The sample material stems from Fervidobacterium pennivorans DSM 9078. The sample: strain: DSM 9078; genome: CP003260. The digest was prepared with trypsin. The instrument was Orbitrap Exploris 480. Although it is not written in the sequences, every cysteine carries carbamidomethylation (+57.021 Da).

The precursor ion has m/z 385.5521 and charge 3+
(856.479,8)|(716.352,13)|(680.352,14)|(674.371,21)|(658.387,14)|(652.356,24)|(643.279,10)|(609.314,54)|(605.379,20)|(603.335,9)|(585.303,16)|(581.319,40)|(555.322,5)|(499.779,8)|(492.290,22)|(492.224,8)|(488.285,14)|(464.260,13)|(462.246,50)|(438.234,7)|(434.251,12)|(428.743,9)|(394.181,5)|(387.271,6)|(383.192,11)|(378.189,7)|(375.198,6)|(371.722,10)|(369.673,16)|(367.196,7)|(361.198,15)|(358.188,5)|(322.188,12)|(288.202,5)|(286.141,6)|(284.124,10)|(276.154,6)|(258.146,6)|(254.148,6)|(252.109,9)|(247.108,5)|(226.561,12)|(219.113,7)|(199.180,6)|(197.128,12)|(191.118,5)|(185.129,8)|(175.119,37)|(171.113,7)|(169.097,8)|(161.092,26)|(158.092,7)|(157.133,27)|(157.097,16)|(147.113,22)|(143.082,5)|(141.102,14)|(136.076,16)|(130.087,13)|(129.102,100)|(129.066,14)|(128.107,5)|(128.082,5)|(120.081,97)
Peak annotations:
y1 175.119
y2 288.202
y4 492.290
y5 605.379
y6 2+ 371.722
y8 856.479
y8 2+ 428.743
y9 2+ 464.260
y10 2+ 499.779
b2 157.097
y1-NH3 158.092
a2 129.102
int GGH 252.109
Imm-F 120.081
Likeliest peptide: GVAAGGHIGFLR
Conf.: 0.99
Modifications: none | Molecular formula: C52H83N17O13 | Calculated mass: 1153.6356 Da | Precursor error: -1.0 ppm | Share of listed intensity explained: 36% | Cleavages seen: 8 of 11 | Protein match: Heme chaperone HemW (Ferpe_1894, H9UEK0) | Location: 258-269